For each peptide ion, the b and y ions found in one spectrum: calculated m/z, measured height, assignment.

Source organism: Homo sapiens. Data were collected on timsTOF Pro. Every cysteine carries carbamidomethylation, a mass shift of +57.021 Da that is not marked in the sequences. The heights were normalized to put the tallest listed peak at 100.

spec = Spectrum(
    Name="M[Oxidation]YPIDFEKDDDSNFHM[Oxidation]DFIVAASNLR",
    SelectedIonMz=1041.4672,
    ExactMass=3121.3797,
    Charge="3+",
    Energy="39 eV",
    peakList=[(489.278, 16, "y4"), (521.243, 59, "b4"), (631.352, 97, "y6"), (636.270, 56, "b5"), (695.351, 68, "y12^2+"), (730.421, 32, "y7"), (783.338, 14, "b6"), (793.819, 75, "b13^2+"), (843.505, 15, "y8"), (869.422, 39, "y15^2+"), (926.936, 100, "y16^2+"), (935.883, 32, "b15^2+"), (984.449, 62, "y17^2+"), (990.573, 91, "y9"), (1009.401, 54, "b16^2+"), (1040.476, 81, "b8"), (1041.963, 15, "y18^2+"), (1066.914, 66, "b17^2+"), (1140.448, 58, "b18^2+"), (1301.579, 30, "y22^2+"), (1406.648, 47, "y24^2+")]
)

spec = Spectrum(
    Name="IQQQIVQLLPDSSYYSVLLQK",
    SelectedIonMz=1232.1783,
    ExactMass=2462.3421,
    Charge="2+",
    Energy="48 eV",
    peakList=[(242.150, 11, "b2"), (275.171, 30, "y2"), (370.208, 44, "b3"), (388.255, 37, "y3"), (498.267, 40, "b4"), (501.340, 52, "y4"), (600.408, 28, "y5"), (611.351, 95, "b5"), (687.440, 37, "y6"), (710.420, 100, "b6"), (838.478, 65, "b7"), (850.503, 26, "y7"), (951.562, 69, "b8"), (1013.567, 7, "y8"), (1064.646, 98, "b9"), (1161.699, 23, "b10"), (1399.710, 22, "y12"), (1512.794, 24, "y13"), (1613.853, 24, "b14"), (1625.879, 6, "y14")]
)

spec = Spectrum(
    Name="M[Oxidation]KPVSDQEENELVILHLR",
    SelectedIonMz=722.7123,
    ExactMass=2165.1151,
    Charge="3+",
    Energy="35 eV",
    peakList=[(276.138, 31, "b2"), (288.203, 60, "y2"), (326.219, 40, "y5^2+"), (373.190, 29, "b3"), (425.262, 43, "y3"), (432.295, 41, "y7^2+"), (466.213, 65, "b8^2+"), (472.259, 59, "b4"), (530.734, 34, "b9^2+"), (538.346, 39, "y4"), (553.838, 50, "y9^2+"), (559.291, 19, "b5"), (587.756, 100, "b10^2+"), (618.359, 51, "y10^2+"), (651.430, 58, "y5"), (652.277, 66, "b11^2+"), (674.318, 14, "b6"), (708.819, 61, "b12^2+"), (750.498, 97, "y6"), (758.353, 29, "b13^2+"), (802.376, 7, "b7"), (804.423, 54, "y13^2+"), (847.939, 32, "y14^2+"), (863.583, 43, "y7"), (897.473, 17, "y15^2+"), (931.419, 40, "b8"), (939.967, 30, "b16^2+"), (946.000, 58, "y16^2+"), (992.625, 7, "y8"), (1060.462, 34, "b9"), (1106.668, 28, "y9"), (1174.505, 29, "b10"), (1235.711, 19, "y10"), (1303.547, 6, "b11"), (1364.753, 21, "y11")]
)

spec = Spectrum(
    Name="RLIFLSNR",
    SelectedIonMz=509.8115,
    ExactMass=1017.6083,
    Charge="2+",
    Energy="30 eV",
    peakList=[(270.192, 26, "b2"), (376.194, 32, "y3"), (383.277, 63, "b3"), (489.278, 24, "y4"), (530.345, 30, "b4"), (636.346, 54, "y5"), (643.429, 55, "b5"), (730.461, 27, "b6"), (749.430, 100, "y6"), (844.504, 29, "b7"), (862.515, 53, "y7")]
)

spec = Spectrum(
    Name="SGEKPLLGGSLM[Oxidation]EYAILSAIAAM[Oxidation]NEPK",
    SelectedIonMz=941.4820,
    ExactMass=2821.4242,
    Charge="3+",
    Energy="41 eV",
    peakList=[(244.166, 32, "y2"), (373.208, 24, "y3"), (402.198, 32, "b4"), (445.226, 33, "y8^2+"), (487.251, 46, "y4"), (499.251, 12, "b5"), (520.293, 23, "b11^2+"), (580.803, 36, "y11^2+"), (593.810, 31, "b12^2+"), (612.335, 5, "b6"), (634.286, 32, "y5"), (658.332, 100, "b13^2+"), (705.324, 44, "y6"), (725.419, 30, "b7"), (739.863, 18, "b14^2+"), (775.382, 48, "b15^2+"), (776.361, 37, "y7"), (782.441, 13, "b8"), (818.916, 33, "y15^2+"), (831.924, 26, "b16^2+"), (839.462, 35, "b9"), (888.466, 36, "b17^2+"), (889.445, 51, "y8"), (892.434, 6, "y16^2+"), (926.494, 24, "b10"), (931.982, 23, "b18^2+"), (960.482, 43, "y9"), (967.501, 18, "b19^2+"), (1039.578, 12, "b11"), (1047.514, 40, "y10"), (1049.513, 16, "y20^2+"), (1095.080, 14, "b22^2+"), (1160.598, 21, "y11"), (1162.597, 22, "y22^2+"), (1186.614, 34, "b12"), (1211.124, 49, "y23^2+"), (1344.719, 21, "y13"), (1478.720, 28, "b14"), (1549.757, 12, "b15"), (1662.841, 8, "b16")]
)

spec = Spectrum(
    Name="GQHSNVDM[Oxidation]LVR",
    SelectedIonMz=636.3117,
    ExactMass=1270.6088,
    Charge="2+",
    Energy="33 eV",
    peakList=[(323.146, 98, "b3"), (387.271, 23, "y3"), (410.178, 67, "b4"), (534.307, 61, "y4"), (623.290, 18, "b6"), (649.334, 100, "y5"), (738.317, 28, "b7"), (748.402, 13, "y6"), (862.445, 47, "y7"), (949.477, 11, "y8"), (998.436, 30, "b9"), (1086.536, 44, "y9"), (1097.504, 24, "b10")]
)